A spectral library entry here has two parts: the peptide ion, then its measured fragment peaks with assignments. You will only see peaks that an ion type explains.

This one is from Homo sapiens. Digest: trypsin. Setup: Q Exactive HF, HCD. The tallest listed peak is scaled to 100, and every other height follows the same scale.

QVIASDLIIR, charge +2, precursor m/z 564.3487
84.045 7 imm Q-NH3
86.097 100 imm L/I
101.072 6 a1
175.120 23 y1
200.141 25 a2
210.125 14 b2-H2O
228.136 11 b2
324.193 7 b3-NH3
514.377 10 y4
555.343 11 parent-H2O++
716.434 16 y6
787.471 25 y7
900.556 26 y8
Conf.: almost certain, 99%